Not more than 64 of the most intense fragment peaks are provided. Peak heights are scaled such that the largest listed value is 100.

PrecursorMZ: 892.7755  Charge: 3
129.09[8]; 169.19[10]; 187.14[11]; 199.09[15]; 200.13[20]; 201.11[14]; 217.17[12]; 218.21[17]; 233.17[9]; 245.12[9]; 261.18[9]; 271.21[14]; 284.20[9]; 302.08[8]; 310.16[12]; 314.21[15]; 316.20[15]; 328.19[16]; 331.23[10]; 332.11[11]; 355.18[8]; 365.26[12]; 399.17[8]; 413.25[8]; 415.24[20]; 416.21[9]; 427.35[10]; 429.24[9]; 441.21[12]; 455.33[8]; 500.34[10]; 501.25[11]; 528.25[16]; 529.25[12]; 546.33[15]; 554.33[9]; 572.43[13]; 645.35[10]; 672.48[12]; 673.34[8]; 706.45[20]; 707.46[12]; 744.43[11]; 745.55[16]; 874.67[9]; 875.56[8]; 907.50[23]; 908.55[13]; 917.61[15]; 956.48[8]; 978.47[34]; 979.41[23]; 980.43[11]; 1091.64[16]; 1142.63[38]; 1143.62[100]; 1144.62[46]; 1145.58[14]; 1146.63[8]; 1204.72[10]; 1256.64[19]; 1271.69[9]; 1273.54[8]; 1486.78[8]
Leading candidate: IMSLIDAGNTEPTELLADMDSQIAK - 99%
Modifications: none | Monoisotopic mass: 2675.3034 Da | Intensity explained: 32% | Measured neutral mass: 2675.305 Da
Annotated peaks:
129.09 y_1-H2O+
200.13 y_2-H2O+
217.17 a_2+
218.21 y_2+
245.12 b_2+
314.21 b_3-H2O+ or y_3-NH3+
331.23 y_3+
332.11 b_3+
427.35 b_4-H2O+
546.33 y_5+
645.35 a_6+
672.48 b_13++
744.43 b_7+
907.50 y_8+
908.55 y_8+ iso1
978.47 y_9+
979.41 y_9+ iso1
1091.64 y_10+
1204.72 y_11+
1256.64 b_24-H2O++

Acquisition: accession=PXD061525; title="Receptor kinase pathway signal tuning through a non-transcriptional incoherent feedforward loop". Organism of origin: Arabidopsis thaliana. Sample conditions: treatment: mock; material: seedlings; time: 2 h treatment; extract: anti-GFP immunoprecipitate, MAKR5 gel band 60-100 kDa. The protease used was trypsin. The peptides were measured on Orbitrap Fusion. Low-resolution MS/MS; allow 0.5 m/z on fragment masses.